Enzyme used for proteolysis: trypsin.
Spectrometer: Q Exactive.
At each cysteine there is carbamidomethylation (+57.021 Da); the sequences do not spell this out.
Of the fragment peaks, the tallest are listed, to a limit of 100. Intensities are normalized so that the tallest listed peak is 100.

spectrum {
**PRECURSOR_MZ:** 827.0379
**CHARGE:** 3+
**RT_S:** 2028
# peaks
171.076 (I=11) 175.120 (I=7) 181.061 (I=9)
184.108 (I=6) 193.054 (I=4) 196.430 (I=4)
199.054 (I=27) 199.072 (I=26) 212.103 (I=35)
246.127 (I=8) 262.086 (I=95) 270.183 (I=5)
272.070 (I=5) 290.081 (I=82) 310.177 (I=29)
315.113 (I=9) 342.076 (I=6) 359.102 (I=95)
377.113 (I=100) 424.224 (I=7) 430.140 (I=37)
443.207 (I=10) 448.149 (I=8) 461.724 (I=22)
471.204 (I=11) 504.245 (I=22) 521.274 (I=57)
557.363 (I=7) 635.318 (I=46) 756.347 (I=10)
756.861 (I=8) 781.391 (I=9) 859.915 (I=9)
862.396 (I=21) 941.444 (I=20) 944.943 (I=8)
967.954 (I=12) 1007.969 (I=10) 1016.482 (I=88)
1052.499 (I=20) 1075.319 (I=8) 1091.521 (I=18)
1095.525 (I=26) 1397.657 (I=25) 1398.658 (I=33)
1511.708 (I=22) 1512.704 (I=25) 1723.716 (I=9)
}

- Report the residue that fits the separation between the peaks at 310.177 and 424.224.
  The spacing comes out at 114.047. That corresponds to asparagine (N), residue mass 114.043.

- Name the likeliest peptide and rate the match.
  CESAPGCGVWQRPMIDNPNYK (99%)

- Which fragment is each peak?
  b3 = 377.113, a2 = 262.086, b3-H2O = 359.102, y17++ = 1016.482, b2 = 290.081, y4 = 521.274, y5 = 635.318, b4-H2O = 430.140, internal NP = 212.103, y2 = 310.177, y19++ = 1095.525, y4-NH3 = 504.245, y9 = 1091.521, y16++ = 967.954, internal PGCGV = 471.204, y17-NH3++ = 1007.969, y12++ = 781.391, internal PGC = 315.113, b4 = 448.149, y3 = 424.224, internal NP-CO = 184.108, b2-H2O = 272.070

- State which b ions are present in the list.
  b2, b3 and b4.

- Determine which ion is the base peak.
  m/z 377.113 represents b3, namely the first 3 residues (CES), charge 1+.

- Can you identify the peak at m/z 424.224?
  For m/z 424.224, the assignment is y3: the last 3 residues (NYK), charge 1+.